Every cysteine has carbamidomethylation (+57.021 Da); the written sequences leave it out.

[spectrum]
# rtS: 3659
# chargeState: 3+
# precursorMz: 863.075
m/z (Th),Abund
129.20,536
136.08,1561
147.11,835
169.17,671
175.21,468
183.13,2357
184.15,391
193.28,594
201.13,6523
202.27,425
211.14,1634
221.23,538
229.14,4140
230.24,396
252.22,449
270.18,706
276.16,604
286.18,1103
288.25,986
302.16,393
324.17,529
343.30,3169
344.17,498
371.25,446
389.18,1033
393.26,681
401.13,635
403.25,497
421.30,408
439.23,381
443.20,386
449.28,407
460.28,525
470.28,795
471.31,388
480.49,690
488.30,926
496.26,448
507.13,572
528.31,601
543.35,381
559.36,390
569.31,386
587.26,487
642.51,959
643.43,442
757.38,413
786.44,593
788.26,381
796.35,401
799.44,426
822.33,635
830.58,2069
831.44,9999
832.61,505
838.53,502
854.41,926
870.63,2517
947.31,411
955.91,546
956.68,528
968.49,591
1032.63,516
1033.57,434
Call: EVIDGYGNPATFYQM[+15.9949]QDNGKPVK, probability 99%
Formula: C114H171N29O38S | Explained intensity: 56% | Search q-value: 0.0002 | Measured neutral mass: 2586.203 Da | Stretches of unproven order: E1-V2, I3-N8, P9-A10, F12-Q14, M15-Q16, G19-K20, P21-V22
Matched peaks: 147.11: y1, 343.30: y3, 528.31: y5, 642.51: y6, 757.38: y7, 1032.63: y9, 786.44: y13(2+), 870.63: y15(2+), 229.14: b2, 559.36: b11(2+), 211.14: b2-H2O, 324.17: b3-H2O, 439.23: b4-H2O, 496.26: b5-H2O, 831.44: b8-NH3, 201.13: a2, 136.08: Y immonium, 643.43: y6 iso1, 832.61: b8-NH3 iso1

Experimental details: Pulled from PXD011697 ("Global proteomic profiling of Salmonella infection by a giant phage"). Cleaved with trypsin. Measurements were performed with Orbitrap Fusion Lumos as the instrument. Fragment masses are of low resolution, good to about 0.5 m/z.